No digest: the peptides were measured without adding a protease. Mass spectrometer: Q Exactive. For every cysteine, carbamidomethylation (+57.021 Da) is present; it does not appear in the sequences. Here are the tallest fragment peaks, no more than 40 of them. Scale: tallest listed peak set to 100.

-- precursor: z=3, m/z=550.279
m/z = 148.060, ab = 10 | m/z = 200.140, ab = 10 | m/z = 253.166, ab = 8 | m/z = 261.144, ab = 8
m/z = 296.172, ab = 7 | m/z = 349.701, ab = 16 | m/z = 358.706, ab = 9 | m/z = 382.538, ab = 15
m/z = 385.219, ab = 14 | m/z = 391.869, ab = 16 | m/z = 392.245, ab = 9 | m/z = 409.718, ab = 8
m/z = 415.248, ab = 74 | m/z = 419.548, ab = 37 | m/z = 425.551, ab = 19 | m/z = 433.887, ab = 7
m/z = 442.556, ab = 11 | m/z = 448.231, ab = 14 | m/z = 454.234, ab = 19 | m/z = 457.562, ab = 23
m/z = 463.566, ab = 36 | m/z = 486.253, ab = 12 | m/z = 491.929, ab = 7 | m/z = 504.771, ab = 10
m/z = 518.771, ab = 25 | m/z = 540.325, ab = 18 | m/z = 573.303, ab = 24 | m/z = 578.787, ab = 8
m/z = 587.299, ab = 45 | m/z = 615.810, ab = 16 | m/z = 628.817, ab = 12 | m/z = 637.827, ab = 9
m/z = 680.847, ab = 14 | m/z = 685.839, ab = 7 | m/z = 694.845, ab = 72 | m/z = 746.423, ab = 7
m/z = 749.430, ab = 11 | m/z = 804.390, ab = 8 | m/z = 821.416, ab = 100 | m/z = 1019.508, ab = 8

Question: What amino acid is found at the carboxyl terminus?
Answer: E, that is, glutamate.

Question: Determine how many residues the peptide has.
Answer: 13 residues.

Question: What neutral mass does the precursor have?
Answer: 1647.815 Da, obtained as 3 × (m/z − 1.00728).

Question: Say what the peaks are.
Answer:
148.060,y1
253.166,b2-17
261.144,y2
385.219,b3
409.718,b6^2
518.771,b8^2
578.787,b9-17^2
587.299,b9^2
628.817,b10-18^2
637.827,b10^2
685.839,b11-18^2
694.845,b11^2
1019.508,b8-17

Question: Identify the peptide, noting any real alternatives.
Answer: LRDNYRFAHTNIE 99%

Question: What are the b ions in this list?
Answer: b3, b6, b8, b9, b10 and b11.

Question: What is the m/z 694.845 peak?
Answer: Ion: b11^2. m/z: 694.845. Corresponds to the first 11 residues (LRDNYRFAHTN), charge 2+.

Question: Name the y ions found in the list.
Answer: y1 and y2.

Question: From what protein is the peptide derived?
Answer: Protein disulfide-isomerase A3 (Pdia3, P27773, Mus musculus), residues 178 to 190.